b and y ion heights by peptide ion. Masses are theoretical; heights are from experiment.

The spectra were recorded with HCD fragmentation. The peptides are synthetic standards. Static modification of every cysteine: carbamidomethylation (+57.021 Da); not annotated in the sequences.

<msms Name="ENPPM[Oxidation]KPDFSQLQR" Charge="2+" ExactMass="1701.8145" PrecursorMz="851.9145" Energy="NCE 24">
<productMz>175.119 244.093 303.178 341.146 416.262 438.198 544.320 559.801 681.845 730.372 778.421 787.393 925.408 990.500 1072.477 1118.595 1362.683 1459.736</productMz>
<relInt>16 40 4 5 4 6 4 4 17 1000 44 83 22 134 7 26 43 8</relInt>
<annotation>"y1" "b2" "y2" "b3" "y3" "b4" "y4" "y9^2+" "y11^2+" "y12^2+" "y6" "y13^2+" "b8" "y8" "b9" "y9" "y11" "y12"</annotation>
</msms>

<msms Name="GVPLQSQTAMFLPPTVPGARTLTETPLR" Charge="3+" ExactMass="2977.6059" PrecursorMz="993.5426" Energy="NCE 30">
<productMz>157.097 175.119 254.150 367.234 385.256 486.303 495.293 582.325 656.373 705.907 710.383 804.957 811.431 853.483 882.468 910.025 983.560 1013.508 1049.080 1084.598 1135.122 1199.152 1242.668 1273.661 1306.697 1411.765</productMz>
<relInt>13 52 67 26 16 74 52 22 146 22 25 58 28 1000 28 246 238 13 191 169 182 55 163 29 44 18</relInt>
<annotation>"b2" "y1" "b3" "b4" "y3" "y4" "b5" "b6" "y12^2+" "y13^2+" "b7" "y15^2+" "b8" "y16^2+" "b9" "y17^2+" "y18^2+" "b10" "y19^2+" "y20^2+" "y21^2+" "y22^2+" "y23^2+" "b12" "y24^2+" "y26^2+"</annotation>
</msms>

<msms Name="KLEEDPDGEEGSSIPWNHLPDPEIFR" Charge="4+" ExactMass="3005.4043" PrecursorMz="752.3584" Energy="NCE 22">
<productMz>175.119 242.186 331.187 371.229 414.193 437.227 442.703 500.271 507.225 507.593 545.288 571.746 600.257 603.309 615.298 619.320 622.316 643.773 661.367 665.330 712.351 712.359 727.352 744.347 760.886 817.428 827.378 860.944 873.446 884.400 885.397 904.460 932.971 997.492 1013.442 1142.485 1373.570 1486.654</productMz>
<relInt>14 10 7 18 7 17 10 38 81 132 15 101 73 10 86 22 21 45 93 32 43 43 21 81 1000 93 78 137 78 55 32 129 281 83 102 26 18 18</relInt>
<annotation>"y1" "b2" "y5^2+" "b3" "b7^2+" "y7^2+" "b8^2+" "b4" "b9^2+" "y12^3+" "y13^3+" "b10^2+" "b11^2+" "y15^3+" "b5" "y10^2+" "y16^3+" "b12^2+" "y5" "y17^3+" "b6" "y11^2+" "y19^3+" "b20^3+" "y12^2+" "y13^2+" "b7" "y14^2+" "y7" "b8" "b16^2+" "y15^2+" "y16^2+" "y17^2+" "b9" "b10" "b13" "b14"</annotation>
</msms>

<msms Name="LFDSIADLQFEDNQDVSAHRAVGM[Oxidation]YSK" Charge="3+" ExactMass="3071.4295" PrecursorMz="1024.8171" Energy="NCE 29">
<productMz>147.113 234.145 261.160 376.187 397.208 463.219 544.244 576.303 601.265 647.340 661.338 700.333 762.367 771.371 839.902 897.415 927.472 961.937 1035.471 1064.531 1099.500 1135.568 1156.042 1213.556 1222.600 1236.593 1249.074 1321.668 1349.132 1436.695</productMz>
<relInt>141 109 1000 884 184 771 104 180 413 78 88 98 177 182 244 169 97 196 398 171 215 117 264 114 183 175 357 104 75 110</relInt>
<annotation>"y1" "y2" "b2" "b3" "y3" "b4" "y4" "b5" "y5" "b6" "y12^2+" "y6" "b7" "y7" "y15^2+" "y16^2+" "y8" "y17^2+" "y18^2+" "y9" "y19^2+" "y10" "y20^2+" "y21^2+" "y11" "b22^2+" "y22^2+" "y12" "y24^2+" "y13"</annotation>
</msms>

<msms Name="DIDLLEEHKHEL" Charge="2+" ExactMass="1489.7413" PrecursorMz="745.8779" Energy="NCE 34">
<productMz>132.102 229.118 344.145 398.203 457.229 461.225 517.767 526.298 570.313 574.309 631.822 663.357 680.331 688.364 792.400 921.442 965.457 1034.526 1147.611 1262.638</productMz>
<relInt>59 518 1000 285 193 38 89 130 31 61 80 112 52 37 83 150 33 147 35 84</relInt>
<annotation>"y1" "b2" "b3" "y3" "b4" "y7^2+" "y8^2+" "y4" "b5" "y9^2+" "y10^2+" "y5" "b11^2+" "y11^2+" "y6" "y7" "b8" "y8" "y9" "y10"</annotation>
</msms>

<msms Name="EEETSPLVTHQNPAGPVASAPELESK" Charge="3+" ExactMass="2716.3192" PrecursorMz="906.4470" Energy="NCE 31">
<productMz>147.113 234.145 259.092 351.687 363.187 387.206 388.135 466.240 476.271 489.183 564.301 576.215 592.812 605.314 673.268 676.856 683.318 702.367 767.363 773.404 786.352 795.873 860.436 866.437 885.420 916.961 931.473 966.495 1023.037 1030.542 1071.563 1115.079 1123.527 1127.594 1184.616 1255.653 1352.706 1365.628 1466.749 1533.718 1590.740 1594.807</productMz>
<relInt>61 221 353 21 122 18 109 21 191 25 184 157 49 46 21 174 21 1000 38 296 29 38 531 80 46 123 586 78 30 96 490 55 21 349 447 91 313 140 93 59 89 22</relInt>
<annotation>"y1" "y2" "b2" "y6^2+" "y3" "y7^2+" "b3" "y9^2+" "y4" "b4" "y11^2+" "b5" "y12^2+" "y5" "b6" "y14^2+" "b12^2+" "y6" "b14^2+" "y7" "b7" "b15^2+" "y8" "y17^2+" "b8" "y18^2+" "y9" "y19^2+" "y20^2+" "y10" "y21^2+" "y22^2+" "b10" "y11" "y12" "y13" "y14" "b12" "y15" "b14" "b15" "y16"</annotation>
</msms>

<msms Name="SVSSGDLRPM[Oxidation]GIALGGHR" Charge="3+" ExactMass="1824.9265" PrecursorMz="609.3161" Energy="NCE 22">
<productMz>187.108 274.140 426.221 512.771 539.305 590.822 608.803 644.322 647.364 704.878 733.388 776.904 802.405 820.420 869.954</productMz>
<relInt>180 24 9 10 6 23 206 7 54 34 122 150 29 1000 7</relInt>
<annotation>"b2" "b3" "y4" "y10^2+" "y5" "y11^2+" "b12^2+" "b13^2+" "y12^2+" "y13^2+" "y14^2+" "y15^2+" "b8" "y16^2+" "y17^2+"</annotation>
</msms>

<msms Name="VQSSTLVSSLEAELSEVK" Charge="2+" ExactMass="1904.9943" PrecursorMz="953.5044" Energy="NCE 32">
<productMz>147.113 228.134 246.181 315.166 375.224 402.198 462.256 503.246 575.340 616.330 704.383 715.398 775.420 802.430 889.463 904.462 1017.546 1104.578 1131.589 1191.610 1290.679 1403.763 1504.810 1591.843 1660.828 1678.875</productMz>
<relInt>64 546 117 169 48 16 278 30 239 93 141 29 243 8 7 230 169 309 20 1000 564 221 92 75 20 203</relInt>
<annotation>"y1" "b2" "y2" "b3" "y3" "b4" "y4" "b5" "y5" "b6" "y6" "b7" "y7" "b8" "b9" "y8" "y9" "y10" "b11" "y11" "y12" "y13" "y14" "y15" "b16" "y16"</annotation>
</msms>

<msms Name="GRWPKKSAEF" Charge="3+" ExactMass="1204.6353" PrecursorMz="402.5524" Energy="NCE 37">
<productMz>166.086 200.608 214.130 313.182 377.230 400.209 420.746 456.264 497.262 520.785 581.293 625.357 709.388 753.452</productMz>
<relInt>1000 26 574 24 108 469 84 104 68 64 23 403 39 128</relInt>
<annotation>"y1" "b3^2+" "b2" "b5^2+" "b6^2+" "b3" "b7^2+" "b8^2+" "b4" "b9^2+" "y5" "b5" "y6" "b6"</annotation>
</msms>

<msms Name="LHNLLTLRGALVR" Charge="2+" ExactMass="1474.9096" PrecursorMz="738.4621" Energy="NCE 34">
<productMz>175.119 251.150 274.187 365.193 387.271 478.277 499.827 515.330 545.330 556.369 591.361 601.872 613.391 651.406 681.920 692.409 885.563 961.594 998.647 1089.653 1111.731 1202.737 1225.774 1301.805</productMz>
<relInt>1000 957 117 477 40 274 44 197 99 69 112 78 144 84 314 46 73 73 46 44 25 85 109 277</relInt>
<annotation>"y1" "b2" "y2" "b3" "y3" "b4" "y9^2+" "y5" "b10^2+" "y10^2+" "b5" "b11^2+" "y11^2+" "b12^2+" "y12^2+" "b6" "y8" "b8" "y9" "b10" "y10" "b11" "y11" "b12"</annotation>
</msms>

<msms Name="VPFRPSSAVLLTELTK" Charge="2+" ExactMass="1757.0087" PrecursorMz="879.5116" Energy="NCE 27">
<productMz>147.113 248.160 361.245 471.264 490.287 500.298 527.806 584.348 591.335 634.872 699.393 704.419 755.935 806.459 829.977 941.520 1054.604 1167.688 1258.725 1268.736 1397.779 1510.863 1611.911</productMz>
<relInt>1000 734 429 173 219 207 360 400 481 368 344 196 238 371 181 373 502 562 238 242 868 596 203</relInt>
<annotation>"y1" "y2" "y3" "b9^2+" "y4" "b4" "b10^2+" "b11^2+" "y5" "b12^2+" "b13^2+" "y6" "b14^2+" "b15^2+" "y15^2+" "b9" "b10" "b11" "y12" "b12" "b13" "b14" "b15"</annotation>
</msms>

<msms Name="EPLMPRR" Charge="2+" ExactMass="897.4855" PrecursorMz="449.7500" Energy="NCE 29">
<productMz>175.119 227.103 280.160 336.702 385.229 428.273 559.313 672.397 724.381</productMz>
<relInt>302 66 26 54 1000 91 76 51 65</relInt>
<annotation>"y1" "b2" "y4^2+" "y5^2+" "y6^2+" "y3" "y4" "y5" "b6"</annotation>
</msms>

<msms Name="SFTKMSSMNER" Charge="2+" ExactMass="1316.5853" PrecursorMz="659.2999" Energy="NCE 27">
<productMz>175.119 235.108 491.726 542.250 595.291 636.277 723.309 854.349 982.444 1083.492</productMz>
<relInt>97 174 244 387 174 196 744 1000 139 223</relInt>
<annotation>"y1" "b2" "y8^2+" "y9^2+" "b5" "y5" "y6" "y7" "y8" "y9"</annotation>
</msms>

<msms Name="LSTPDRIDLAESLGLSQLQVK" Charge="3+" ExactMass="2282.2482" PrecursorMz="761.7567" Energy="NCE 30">
<productMz>147.113 201.123 244.166 246.181 374.240 449.735 487.324 493.306 506.277 541.796 606.317 615.382 649.833 670.352 702.414 706.375 734.886 791.428 815.499 834.944 872.520 898.463 955.515 985.604 991.549 1011.547 1042.073 1072.636 1082.584 1085.589 1201.679 1211.627 1298.659 1411.743 1468.764</productMz>
<relInt>177 175 62 143 135 18 160 23 63 53 80 125 80 48 499 36 81 26 245 32 1000 128 39 113 114 128 57 118 150 48 62 110 105 39 51</relInt>
<annotation>"y1" "b2" "y4^2+" "y2" "y3" "b8^2+" "y4" "y9^2+" "b9^2+" "b10^2+" "b11^2+" "y5" "b12^2+" "b6" "y6" "b13^2+" "b14^2+" "b15^2+" "y7" "b16^2+" "y8" "b8" "b18^2+" "y9" "y18^2+" "b9" "y19^2+" "y10" "b10" "y20^2+" "y11" "b11" "b12" "b13" "b14"</annotation>
</msms>